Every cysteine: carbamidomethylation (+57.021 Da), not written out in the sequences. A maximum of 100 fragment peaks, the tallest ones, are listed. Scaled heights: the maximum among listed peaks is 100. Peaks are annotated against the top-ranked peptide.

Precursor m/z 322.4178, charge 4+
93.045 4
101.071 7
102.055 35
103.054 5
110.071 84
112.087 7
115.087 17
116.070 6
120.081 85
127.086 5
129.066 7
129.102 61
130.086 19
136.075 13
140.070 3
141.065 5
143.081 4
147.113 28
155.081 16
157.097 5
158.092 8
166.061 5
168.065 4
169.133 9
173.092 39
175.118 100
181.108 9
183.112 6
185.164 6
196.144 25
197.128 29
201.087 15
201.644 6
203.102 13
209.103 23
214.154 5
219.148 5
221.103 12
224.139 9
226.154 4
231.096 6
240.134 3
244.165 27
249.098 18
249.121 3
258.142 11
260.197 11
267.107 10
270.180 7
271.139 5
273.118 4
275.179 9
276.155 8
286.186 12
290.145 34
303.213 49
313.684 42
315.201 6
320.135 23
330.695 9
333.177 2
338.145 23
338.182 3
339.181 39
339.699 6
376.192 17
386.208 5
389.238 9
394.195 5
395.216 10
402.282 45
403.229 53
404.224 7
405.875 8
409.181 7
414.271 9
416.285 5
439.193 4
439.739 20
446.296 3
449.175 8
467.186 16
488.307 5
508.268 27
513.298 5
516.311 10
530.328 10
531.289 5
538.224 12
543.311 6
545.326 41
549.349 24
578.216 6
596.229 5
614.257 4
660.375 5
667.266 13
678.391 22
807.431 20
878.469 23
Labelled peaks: 175.118 (y1 +R); 303.213 (y2 +K); 402.282 (y3 +V); 201.644 (y3^2); 549.349 (y4 +F); 275.179 (y4^2); 678.391 (y5 +E); 339.699 (y5^2); 807.431 (y6 +E); 404.224 (y6^2); 878.469 (y7 +A); 439.739 (y7^2); 508.268 (y8^2 +H); 339.181 (y8^3); 405.875 (y10^3 +AE); 143.081 (b2 +AA); 409.181 (b4 +EH); 158.092 (y1-17); 286.186 (y2-17); 660.375 (y5-18); 330.695 (y5-18^2); 395.216 (y6-18^2); 115.087 (a2); 173.092 (int(AE-28)); 181.108 (int(HA-28)); 201.087 (int(AE)); 209.103 (int(HA)); 249.098 (int(EH-18)); 267.107 (int(EH)); 320.135 (int(AEH-18)); 338.145 (int(AEH)); 467.186 (int(EHAE)); 102.055 (imm. E); 110.071 (imm. H); 112.087 (imm. R-17); 120.081 (imm. F)
Putative IDs:
1) AAEHAEEFVKR [0.99]
Molecular formula: C56H87N17O18
Theoretical neutral mass: 1285.6415 Da
Error: +0.5 ppm
Intensity explained: 54%
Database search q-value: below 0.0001
Residues whose order the peaks leave open: none

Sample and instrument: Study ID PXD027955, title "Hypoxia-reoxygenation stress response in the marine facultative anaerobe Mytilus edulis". The sample was obtained from Mytilus edulis. Experimental condition: material: digestive gland mitochondria; extract: phosphoprotein enrichment; treatment: hypoxia-reoxygenation (10 min anoxia, 15 min reoxygenation). Protease for the digest: trypsin. Acquisition was done on Q Exactive.